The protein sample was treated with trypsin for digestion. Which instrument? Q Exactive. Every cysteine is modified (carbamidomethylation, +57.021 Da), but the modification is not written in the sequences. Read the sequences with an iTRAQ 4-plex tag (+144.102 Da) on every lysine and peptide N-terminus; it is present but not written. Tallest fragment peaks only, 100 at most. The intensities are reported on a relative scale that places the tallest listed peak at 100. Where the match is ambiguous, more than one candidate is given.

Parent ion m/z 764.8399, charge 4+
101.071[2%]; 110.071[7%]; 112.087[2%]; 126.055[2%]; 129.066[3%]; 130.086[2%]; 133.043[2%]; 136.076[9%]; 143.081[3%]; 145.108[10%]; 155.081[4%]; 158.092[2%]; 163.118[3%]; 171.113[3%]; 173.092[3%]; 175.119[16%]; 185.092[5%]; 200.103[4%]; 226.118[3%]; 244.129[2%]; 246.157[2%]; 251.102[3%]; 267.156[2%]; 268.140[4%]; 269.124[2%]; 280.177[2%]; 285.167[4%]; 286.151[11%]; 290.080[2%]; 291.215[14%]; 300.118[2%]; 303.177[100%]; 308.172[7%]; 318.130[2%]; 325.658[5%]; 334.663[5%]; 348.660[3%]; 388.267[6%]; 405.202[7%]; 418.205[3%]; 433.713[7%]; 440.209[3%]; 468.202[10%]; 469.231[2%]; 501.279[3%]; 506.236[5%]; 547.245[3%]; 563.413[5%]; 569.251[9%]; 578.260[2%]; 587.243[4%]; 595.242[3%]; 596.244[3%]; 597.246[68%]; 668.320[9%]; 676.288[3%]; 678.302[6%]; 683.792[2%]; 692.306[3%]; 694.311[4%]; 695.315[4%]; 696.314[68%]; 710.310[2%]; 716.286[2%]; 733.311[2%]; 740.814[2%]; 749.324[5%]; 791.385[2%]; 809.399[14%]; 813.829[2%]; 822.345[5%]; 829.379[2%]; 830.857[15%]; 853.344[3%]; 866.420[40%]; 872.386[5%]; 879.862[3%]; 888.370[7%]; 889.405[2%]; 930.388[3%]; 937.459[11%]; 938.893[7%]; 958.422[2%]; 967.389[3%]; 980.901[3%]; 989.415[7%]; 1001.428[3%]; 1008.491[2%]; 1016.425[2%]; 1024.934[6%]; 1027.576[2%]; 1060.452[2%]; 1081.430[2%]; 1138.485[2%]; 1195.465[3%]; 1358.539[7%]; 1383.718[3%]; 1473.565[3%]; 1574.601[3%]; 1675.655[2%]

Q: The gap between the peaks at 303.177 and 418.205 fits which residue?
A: Between the peaks lies a gap of 115.028, matching aspartate (D), for which the residue mass is 115.027.

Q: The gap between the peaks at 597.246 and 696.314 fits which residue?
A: Between the peaks lies a gap of 99.068, matching valine (V), for which the residue mass is 99.068.

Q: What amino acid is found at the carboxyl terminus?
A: R = arginine.

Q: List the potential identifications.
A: YCEVLGAAATTDYNNNHEGREEDQR, 99%

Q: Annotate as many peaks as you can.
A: 101.071 is Q immonium; 110.071 is H immonium; 112.087 is R-17 immonium; 129.066 is int(GA); 133.043 is C(cam) immonium; 136.076 is Y immonium; 143.081 is int(AA); 145.108 is cleaved tag; 155.081 is int(AT-18); 158.092 is y1-17; 171.113 is int(LG); 173.092 is int(AT); 175.119 is y1; 200.103 is int(GAA); 226.118 is int(AAT-18); 244.129 is int(AAT); 280.177 is a1; 285.167 is y2-18; 286.151 is y2-17; 290.080 is int(CE); 300.118 is int(TTD-18); 303.177 is y2; 308.172 is b1; 318.130 is int(TTD); 418.205 is y3; 440.209 is a2; 468.202 is b2; 547.245 is y4; 569.251 is a3; 578.260 is y9^2; 597.246 is b3; 668.320 is a4; 676.288 is y5; 678.302 is b4-18; 683.792 is y11-17^2; 692.306 is y11^2; 696.314 is b4; 740.814 is y12-17^2; 749.324 is y12^2; 791.385 is b5-18; 809.399 is b5; 822.345 is y13-17^2; 830.857 is y13^2; 866.420 is b6; 872.386 is y7-17; 879.862 is y14-17^2; 888.370 is y14^2; 889.405 is y7; 930.388 is y15-17^2; 937.459 is b7; 938.893 is y15^2; 980.901 is y16-17^2; 989.415 is y16^2; 1001.428 is y8-17; 1008.491 is b8; 1016.425 is y17-17^2; 1024.934 is y17^2; 1060.452 is y18^2; 1138.485 is y9-17

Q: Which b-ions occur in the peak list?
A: b1, b2, b3, b4, b5, b6, b7 and b8.